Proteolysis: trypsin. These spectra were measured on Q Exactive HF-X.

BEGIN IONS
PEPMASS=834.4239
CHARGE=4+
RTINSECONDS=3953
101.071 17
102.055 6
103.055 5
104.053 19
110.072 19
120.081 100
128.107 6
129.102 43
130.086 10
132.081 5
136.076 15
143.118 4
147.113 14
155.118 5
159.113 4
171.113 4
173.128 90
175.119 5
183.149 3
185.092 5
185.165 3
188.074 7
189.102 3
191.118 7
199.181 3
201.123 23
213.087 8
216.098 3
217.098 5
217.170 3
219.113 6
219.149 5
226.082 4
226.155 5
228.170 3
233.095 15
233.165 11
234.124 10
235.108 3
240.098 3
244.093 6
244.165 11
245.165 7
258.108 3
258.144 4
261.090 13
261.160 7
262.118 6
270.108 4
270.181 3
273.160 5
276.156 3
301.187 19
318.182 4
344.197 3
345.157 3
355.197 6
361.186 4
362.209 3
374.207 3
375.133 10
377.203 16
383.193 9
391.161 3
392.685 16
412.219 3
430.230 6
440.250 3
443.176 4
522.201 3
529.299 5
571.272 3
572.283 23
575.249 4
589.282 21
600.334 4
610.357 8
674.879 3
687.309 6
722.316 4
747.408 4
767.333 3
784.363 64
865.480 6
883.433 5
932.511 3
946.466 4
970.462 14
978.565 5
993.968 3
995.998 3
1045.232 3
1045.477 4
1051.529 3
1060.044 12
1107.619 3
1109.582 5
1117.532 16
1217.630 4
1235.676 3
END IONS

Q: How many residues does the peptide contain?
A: Number of residues: 29.

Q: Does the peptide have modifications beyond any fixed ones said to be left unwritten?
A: No, nothing to report.

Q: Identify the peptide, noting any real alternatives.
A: KVPDGLPSALEQLYLEHNNVFSVPDSYFR - firm

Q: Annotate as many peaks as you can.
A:
- 175.119: y1 +R
- 572.283: y4 +SYF
- 687.309: y5 +D
- 784.363: y6 +P
- 392.685: y6 2+
- 883.433: y7 +V
- 970.462: y8 +S
- 1117.532: y9 +F
- 993.968: y16 2+
- 228.170: b2 +KV
- 440.250: b4 +PD
- 610.357: b6 +GL
- 865.480: b9 +PSA
- 978.565: b10 +L
- 1235.676: b12 +EQ
- 674.879: b13 2+ +L
- 1060.044: b19 2+
- 1109.582: b20 2+ +V
- 767.333: y6-NH3
- 747.408: b14-H2O 2+
- 1051.529: b19-NH3 2+
- 270.108: PDG internal
- 355.197: GLPS internal
- 361.186: NVF internal
- 383.193: PDGL internal
- 101.071: immonium Q
- 102.055: immonium E
- 110.072: immonium H
- 120.081: immonium F
- 136.076: immonium Y

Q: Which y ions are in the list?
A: y1, y4, y5, y6, y7, y8, y9 and y16.

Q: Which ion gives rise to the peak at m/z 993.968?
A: mz=993.968; ion=y16 2+; description=the last 16 residues (YLEHNNVFSVPDSYFR), charge 2+

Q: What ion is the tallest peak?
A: Ion: immonium F. m/z: 120.081. Corresponds to the immonium ion of phenylalanine.